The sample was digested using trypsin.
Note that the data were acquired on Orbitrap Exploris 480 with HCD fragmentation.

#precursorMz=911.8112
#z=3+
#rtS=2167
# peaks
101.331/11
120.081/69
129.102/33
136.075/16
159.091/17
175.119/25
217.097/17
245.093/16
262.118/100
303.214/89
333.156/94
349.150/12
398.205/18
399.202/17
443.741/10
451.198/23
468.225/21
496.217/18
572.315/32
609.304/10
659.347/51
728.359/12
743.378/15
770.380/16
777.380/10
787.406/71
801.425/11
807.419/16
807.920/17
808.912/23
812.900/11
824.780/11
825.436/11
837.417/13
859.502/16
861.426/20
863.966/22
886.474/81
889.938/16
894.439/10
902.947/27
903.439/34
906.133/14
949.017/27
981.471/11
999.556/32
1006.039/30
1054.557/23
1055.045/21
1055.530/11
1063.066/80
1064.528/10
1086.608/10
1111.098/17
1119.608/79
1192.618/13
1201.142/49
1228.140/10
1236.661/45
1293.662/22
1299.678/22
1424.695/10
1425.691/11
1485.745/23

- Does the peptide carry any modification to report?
  No reportable modification.

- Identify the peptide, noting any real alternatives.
  FNAYLNNGILKGENWLVQSGPDKR [very strong, 99%]

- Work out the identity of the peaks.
  - 120.081: imm(F)
- 136.075: imm(Y)
- 159.091: imm(W)
- 175.119: y_1
- 245.093: b_2-NH3
- 262.118: b_2
- 303.214: y_2
- 333.156: b_3
- 349.150: int. NAY
- 398.205: int. GPDK
- 399.202: int. LNNG
- 443.741: y_8++
- 468.225: a_4
- 496.217: b_4
- 572.315: y_5
- 609.304: b_5
- 659.347: y_6
- 743.378: y_13++
- 770.380: y_7-NH3
- 787.406: y_7
- 807.419: y_14++
- 807.920: y_14++ isotope
- 863.966: y_15++
- 886.474: y_8
- 906.133: precursor-NH3+++
- 949.017: y_17++
- 999.556: y_9
- 1006.039: y_18++
- 1054.557: y_19-NH3++
- 1063.066: y_19++
- 1111.098: y_20-NH3++
- 1119.608: y_20++
- 1192.618: y_21-NH3++
- 1201.142: y_21++
- 1228.140: y_22-NH3++
- 1236.661: y_22++
- 1299.678: y_11
- 1485.745: y_13

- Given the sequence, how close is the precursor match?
  The error is +3.0 ppm, given a calculated m/z of 911.8084.